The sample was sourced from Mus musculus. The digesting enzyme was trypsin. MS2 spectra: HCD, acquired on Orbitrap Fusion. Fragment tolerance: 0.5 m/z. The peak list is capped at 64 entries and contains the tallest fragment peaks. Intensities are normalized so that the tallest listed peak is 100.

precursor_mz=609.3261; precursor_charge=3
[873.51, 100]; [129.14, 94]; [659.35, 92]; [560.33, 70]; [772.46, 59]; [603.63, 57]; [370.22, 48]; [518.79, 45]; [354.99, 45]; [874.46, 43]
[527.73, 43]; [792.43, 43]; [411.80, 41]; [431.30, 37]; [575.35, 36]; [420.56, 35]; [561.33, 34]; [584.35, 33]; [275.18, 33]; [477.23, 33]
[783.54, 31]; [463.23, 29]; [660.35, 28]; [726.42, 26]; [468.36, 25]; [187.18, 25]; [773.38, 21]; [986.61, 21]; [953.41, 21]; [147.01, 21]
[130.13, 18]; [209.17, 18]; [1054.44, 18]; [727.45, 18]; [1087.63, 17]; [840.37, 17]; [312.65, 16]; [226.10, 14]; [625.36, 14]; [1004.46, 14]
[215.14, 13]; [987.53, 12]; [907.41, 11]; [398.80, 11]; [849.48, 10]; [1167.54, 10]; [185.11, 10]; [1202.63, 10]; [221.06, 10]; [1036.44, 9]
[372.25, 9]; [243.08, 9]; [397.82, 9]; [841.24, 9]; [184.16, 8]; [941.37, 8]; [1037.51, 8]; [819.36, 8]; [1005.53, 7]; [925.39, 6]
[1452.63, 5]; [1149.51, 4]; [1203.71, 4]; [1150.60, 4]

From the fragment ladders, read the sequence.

The precursor, m/z 609.3261 with charge state 3+, has neutral mass 1824.956 Da.

y ladder, starting at 19.018 for water plus a proton, read from the C-terminus:
y1 147.01: +127.99 = K/Q
y2 275.18: +128.17 = K/Q
y? 431.30: +156.12 = a mass that would fit R, or G + V
y? 560.33: +129.03 = E
y? 659.35: +99.02 = V
y? 772.46: +113.11 = L/I
y? 873.51: +101.05 = T
y? 986.61: +113.10 = L/I
y? 1087.63: +101.02 = T
y? 1202.63: +115.00 = D
Between the last y ion and the whole peptide (MH+): 623.33 = unidentified residues

The b ladder begins at 1.007 (a proton) and is read from the N-terminus:
b2 243.08: +242.07 = a mass that would fit E + L/I, or K/Q + N
b3 372.25: +129.17 = E
b? 953.41: +581.16 = unidentified residues
b? 1054.44: +101.03 = T
b? 1167.54: +113.10 = L/I
b? 1452.63: +285.09 = a mass that would fit E + R, or V + W
Final b -> MH+ less water: 355.32 = unidentified residues

The complement of y 1202.63 lies 252.09 from b 372.25: a mass that would fit D + H
The complement of y 431.30 lies 56.96 from b 1452.63: G
The complement of y 275.18 lies 99.16 from b 1452.63: V

Reading, N- to C-terminus: {242.07}E{252.09}DTLTLVEGV(K/Q)(K/Q) (unresolved stretches are given as masses). L = Leu or Ile.

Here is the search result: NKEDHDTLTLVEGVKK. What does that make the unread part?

The gap of 242.07 is NK, calculated 242.138.
The gap of 252.09 is DH, calculated 252.086.
Total: 1824.958 Da calculated, 1824.956 Da from the precursor.

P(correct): 0.99
Interpreted peaks: {"y1-18": 129.14, "y1": 147.01, "a2": 215.14, "b2-17": 226.10, "b2": 243.08, "y2": 275.18, "b5(2+)": 312.65, "b6(2+)": 370.22, "b3": 372.25, "b7(2+)": 420.56, "y4": 431.30, "b8-18(2+)": 468.36, "b8(2+)": 477.23, "b9-18(2+)": 518.79, "b9(2+)": 527.73, "y5": 560.33, "y5 iso1": 561.33, "b10-18(2+)": 575.35, "b10(2+)": 584.35, "precursor-18(3+)": 603.63, "y6": 659.35, "y6 iso1": 660.35, "y7": 772.46, "y7 iso1": 773.38, "y14(2+)": 792.43, "b7 or b15(2+)": 840.37, "y8": 873.51, "y8 iso1": 874.46, "a8": 925.39, "b8": 953.41, "y9": 986.61, "y9 iso1": 987.53, "b9-18": 1036.44, "b9-18 iso1": 1037.51, "b9": 1054.44, "y10": 1087.63, "b10-18": 1149.51, "b10-18 iso1": 1150.60, "b10": 1167.54, "y11": 1202.63, "y11 iso1": 1203.71, "b13": 1452.63}